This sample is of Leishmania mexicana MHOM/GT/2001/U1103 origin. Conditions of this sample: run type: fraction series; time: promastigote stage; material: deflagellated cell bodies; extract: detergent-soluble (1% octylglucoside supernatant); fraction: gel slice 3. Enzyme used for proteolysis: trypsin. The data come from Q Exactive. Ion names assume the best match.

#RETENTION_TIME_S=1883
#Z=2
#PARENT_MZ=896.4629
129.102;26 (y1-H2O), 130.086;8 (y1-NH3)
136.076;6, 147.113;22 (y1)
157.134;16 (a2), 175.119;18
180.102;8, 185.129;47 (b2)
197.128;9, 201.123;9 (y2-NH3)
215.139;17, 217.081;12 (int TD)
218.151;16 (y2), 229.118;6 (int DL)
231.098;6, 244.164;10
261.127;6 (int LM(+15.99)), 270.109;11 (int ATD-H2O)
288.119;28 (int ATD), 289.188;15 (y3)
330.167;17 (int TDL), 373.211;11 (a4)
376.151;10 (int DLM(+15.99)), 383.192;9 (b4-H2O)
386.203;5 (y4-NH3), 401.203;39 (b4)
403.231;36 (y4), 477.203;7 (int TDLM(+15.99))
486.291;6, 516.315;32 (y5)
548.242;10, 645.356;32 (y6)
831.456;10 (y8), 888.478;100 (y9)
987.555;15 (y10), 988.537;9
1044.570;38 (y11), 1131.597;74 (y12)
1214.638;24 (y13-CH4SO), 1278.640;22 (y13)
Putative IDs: {"IATDLM(+15.99)SGVGSVELNAAK": "confident"}
Mods: oxidation on M6; Theoretical neutral mass: 1790.9084 Da; Precursor error: +1.6 ppm; Intensity explained: 88%; Bond coverage: 14 of 17; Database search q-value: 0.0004; Source protein: p-glycoprotein (LMXM_33_0990, E9B4S1); Location: 157-174; Order taken from the database: I1-A2, T3-D4, S11-V12